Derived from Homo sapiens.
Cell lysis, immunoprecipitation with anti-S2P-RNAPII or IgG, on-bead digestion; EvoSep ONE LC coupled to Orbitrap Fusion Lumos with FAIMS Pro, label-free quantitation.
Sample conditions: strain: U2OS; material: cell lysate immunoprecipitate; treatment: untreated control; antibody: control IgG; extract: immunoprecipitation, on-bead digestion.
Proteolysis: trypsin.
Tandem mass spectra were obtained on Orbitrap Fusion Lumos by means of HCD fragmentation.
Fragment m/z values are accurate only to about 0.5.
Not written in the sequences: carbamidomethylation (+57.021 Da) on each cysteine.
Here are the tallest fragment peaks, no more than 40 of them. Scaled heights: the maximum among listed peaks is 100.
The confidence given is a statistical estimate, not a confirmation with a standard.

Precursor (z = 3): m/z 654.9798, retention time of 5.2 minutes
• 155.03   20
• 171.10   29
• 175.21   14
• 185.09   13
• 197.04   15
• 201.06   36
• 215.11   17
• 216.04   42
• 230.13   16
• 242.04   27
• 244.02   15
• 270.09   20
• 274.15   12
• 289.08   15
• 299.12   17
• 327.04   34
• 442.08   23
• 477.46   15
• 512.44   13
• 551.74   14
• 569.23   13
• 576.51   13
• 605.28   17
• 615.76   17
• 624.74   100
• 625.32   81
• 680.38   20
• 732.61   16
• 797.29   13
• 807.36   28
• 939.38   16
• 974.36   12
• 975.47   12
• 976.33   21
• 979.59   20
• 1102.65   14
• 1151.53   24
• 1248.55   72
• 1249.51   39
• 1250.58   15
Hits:
* AGLESGAEPGDGDSDTTKKK	0.90
Modified residues: none; Formula: C79H131N23O35; Calculated monoisotopic mass: 1961.9178 Da; Precursor error: -0.1 ppm; Bonds covered: 6 of 19; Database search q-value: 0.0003; Source protein: H/ACA ribonucleoprotein complex subunit DKC1 (DKC1, O60832); Location: 481-500; Observed mass: 1961.918 Da; Order taken from the database: A1-L3, S5-E8, G10-D13, S14-D15, T16-K20
Fragment assignments:
  605.28 y5
  807.36 y7
  1151.53 y11
  576.51 y11 2+
  1248.55 y12
  624.74 y12 2+
  797.29 y16 2+
  242.04 b3
  615.76 y12-H2O 2+
  512.44 b12-H2O 2+
  1249.51 y12 isotope